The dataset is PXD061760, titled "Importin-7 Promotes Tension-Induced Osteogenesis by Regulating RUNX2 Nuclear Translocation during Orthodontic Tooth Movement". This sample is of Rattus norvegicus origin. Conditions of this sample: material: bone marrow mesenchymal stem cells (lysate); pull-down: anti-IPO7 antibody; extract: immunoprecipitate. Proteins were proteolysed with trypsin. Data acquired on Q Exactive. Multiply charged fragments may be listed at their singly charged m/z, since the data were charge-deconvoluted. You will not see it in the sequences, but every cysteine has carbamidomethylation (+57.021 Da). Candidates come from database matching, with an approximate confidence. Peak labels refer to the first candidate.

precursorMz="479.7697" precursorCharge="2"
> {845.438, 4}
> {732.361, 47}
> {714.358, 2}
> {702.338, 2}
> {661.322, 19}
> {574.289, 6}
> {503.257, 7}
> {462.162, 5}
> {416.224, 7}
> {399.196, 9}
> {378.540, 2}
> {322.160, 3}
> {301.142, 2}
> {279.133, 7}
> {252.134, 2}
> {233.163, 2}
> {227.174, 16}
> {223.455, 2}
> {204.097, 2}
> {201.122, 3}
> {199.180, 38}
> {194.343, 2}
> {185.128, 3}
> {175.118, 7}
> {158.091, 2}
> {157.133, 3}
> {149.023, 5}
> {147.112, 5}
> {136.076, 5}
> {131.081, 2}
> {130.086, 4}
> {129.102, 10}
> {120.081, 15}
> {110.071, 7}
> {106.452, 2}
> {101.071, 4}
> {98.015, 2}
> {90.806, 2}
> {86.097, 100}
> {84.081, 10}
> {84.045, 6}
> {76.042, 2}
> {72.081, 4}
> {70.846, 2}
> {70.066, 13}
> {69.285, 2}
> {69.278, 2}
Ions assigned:
ion	m/z
y1 +R	175.118
y4 +PSG	416.224
y5 +S	503.257
y5^2	252.134
y6 +A	574.289
y7 +S	661.322
y8 +A	732.361
y9 +L	845.438
b2 +IL	227.174
y1-NH3	158.091
y4-NH3	399.196
y6-NH3^2	279.133
y7-H2O^2	322.160
y8-H2O	714.358
a2	199.180
int(LA-CO)	157.133
int(LA)	185.128
Imm-P	70.066
Imm-L/I	86.097
Putative IDs: {"ILASASPSGR": "99%"}
Explained intensity: 73% | Bonds covered: 7 of 9 | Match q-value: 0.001 | Taxon: Rattus norvegicus | Termini: one end was not made by the enzyme | Order not fixed by the main ion series: P7-G9